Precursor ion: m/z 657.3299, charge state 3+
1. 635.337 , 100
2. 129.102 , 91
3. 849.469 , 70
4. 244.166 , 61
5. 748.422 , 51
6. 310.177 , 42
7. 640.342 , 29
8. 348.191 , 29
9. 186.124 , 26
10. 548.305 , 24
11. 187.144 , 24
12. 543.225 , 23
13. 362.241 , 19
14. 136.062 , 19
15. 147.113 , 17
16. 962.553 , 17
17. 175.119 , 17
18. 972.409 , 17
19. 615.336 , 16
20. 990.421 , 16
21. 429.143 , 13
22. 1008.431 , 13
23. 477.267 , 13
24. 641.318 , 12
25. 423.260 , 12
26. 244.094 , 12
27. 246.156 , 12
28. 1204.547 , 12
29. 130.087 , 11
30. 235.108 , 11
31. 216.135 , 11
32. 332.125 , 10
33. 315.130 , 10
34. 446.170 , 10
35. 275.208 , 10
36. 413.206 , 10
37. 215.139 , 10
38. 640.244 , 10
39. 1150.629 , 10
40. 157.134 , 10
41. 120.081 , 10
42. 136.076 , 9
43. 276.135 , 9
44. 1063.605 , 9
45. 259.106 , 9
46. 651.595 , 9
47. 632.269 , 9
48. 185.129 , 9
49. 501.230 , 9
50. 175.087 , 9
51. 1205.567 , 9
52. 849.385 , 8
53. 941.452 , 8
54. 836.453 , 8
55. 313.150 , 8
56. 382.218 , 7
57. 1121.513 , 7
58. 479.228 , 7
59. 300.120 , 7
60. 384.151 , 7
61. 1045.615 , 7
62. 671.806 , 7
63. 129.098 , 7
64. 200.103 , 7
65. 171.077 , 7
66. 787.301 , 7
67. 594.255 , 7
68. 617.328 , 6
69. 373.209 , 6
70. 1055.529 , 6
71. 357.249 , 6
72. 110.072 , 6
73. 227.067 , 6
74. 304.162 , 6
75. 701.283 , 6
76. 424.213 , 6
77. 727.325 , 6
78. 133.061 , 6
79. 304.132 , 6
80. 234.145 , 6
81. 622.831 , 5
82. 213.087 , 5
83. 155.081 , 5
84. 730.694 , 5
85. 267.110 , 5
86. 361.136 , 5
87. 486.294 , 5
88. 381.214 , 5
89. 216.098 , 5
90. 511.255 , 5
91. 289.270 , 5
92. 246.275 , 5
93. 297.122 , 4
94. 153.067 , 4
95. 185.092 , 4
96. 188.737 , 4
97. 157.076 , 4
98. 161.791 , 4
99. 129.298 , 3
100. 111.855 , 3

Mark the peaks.
147.113  y1 +K
275.208  y2 +K
362.241  y3 +S
477.267  y4 +D
548.305  y5 +A
635.337  y6 +S
748.422  y7 +I
849.469  y8 +T
962.553  y9 +L
1063.605  y10 +T
1150.629  y11 +S
186.124  b2 +GK
632.269  b5 +W[Oxidation]ED
1008.431  b9
1121.513  b10 +L
129.102  y1-H2O
130.087  y1-NH3
617.328  y6-H2O
990.421  b9-H2O
1204.547  b11-H2O
361.136  int(SADS)
373.209  int(TISA)
1205.567  b11-H2O isotope

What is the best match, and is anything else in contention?
GKW[Oxidation]EDSTSTLTISADSKK
Estimated confidence: 99%

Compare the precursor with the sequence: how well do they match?
Error in ppm: +2.0 (calculated m/z 657.3286).

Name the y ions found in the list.
y1, y2, y3, y4, y5, y6, y7, y8, y9, y10 and y11.